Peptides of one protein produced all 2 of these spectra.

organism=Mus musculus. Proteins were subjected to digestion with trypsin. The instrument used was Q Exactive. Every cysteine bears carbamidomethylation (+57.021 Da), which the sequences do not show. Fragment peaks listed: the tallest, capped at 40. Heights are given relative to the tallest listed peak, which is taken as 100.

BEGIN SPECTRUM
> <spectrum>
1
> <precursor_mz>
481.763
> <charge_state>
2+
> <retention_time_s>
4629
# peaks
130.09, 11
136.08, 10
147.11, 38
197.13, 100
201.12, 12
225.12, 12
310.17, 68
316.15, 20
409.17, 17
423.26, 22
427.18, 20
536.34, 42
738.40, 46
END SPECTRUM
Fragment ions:
m/z 147.11: y1 +K
m/z 310.17: y2 +Y
m/z 423.26: y3 +L
m/z 536.34: y4 +I
m/z 738.40: y6 +SD
m/z 225.12: b2 +[Gln->pyro-Glu]-QI
m/z 427.18: b4 +SD
m/z 130.09: y1-NH3
m/z 409.17: b4-H2O
m/z 197.13: a2
m/z 201.12: internal IS
m/z 316.15: internal ISD
m/z 136.08: imm(Y)
Best candidate: [Gln->pyro-Glu]-QISDILYK (high, 99%)

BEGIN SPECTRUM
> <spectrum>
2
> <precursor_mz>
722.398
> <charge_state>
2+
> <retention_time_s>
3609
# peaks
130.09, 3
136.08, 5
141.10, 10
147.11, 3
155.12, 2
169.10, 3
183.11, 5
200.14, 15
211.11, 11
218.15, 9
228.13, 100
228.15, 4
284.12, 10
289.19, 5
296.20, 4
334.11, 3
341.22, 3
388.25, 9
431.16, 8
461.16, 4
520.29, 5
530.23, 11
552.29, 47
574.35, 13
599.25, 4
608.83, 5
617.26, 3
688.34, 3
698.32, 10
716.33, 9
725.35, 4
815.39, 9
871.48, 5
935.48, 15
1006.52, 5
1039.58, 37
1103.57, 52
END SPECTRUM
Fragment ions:
m/z 147.11: y1 +K
m/z 218.15: y2 +A
m/z 289.19: y3 +A
m/z 388.25: y4 +V
m/z 574.35: y6 +SV
m/z 935.48: y9 +DM[Oxidation]V
m/z 1006.52: y10 +A
m/z 1103.57: y11 +P
m/z 552.29: y11²⁺
m/z 608.83: y12²⁺ +I
m/z 228.13: b2 +IN
m/z 341.22: b3 +I
m/z 130.09: y1-NH3
m/z 871.48: y9-CH4SO
m/z 1039.58: y11-CH4SO
m/z 520.29: y11-CH4SO²⁺
m/z 211.11: b2-NH3
m/z 200.14: a2
m/z 141.10: internal PA-CO
m/z 169.10: internal PA
m/z 284.12: internal PAD
m/z 334.11: internal ADM[Oxidation]
m/z 431.16: internal PADM[Oxidation]
m/z 530.23: internal PADM[Oxidation]V
m/z 617.26: internal PADM[Oxidation]VS
Best candidate: INIPADM[Oxidation]VSVVAAK (high, 99%)

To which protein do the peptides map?
Nebulin (Neb, A0A571BF58).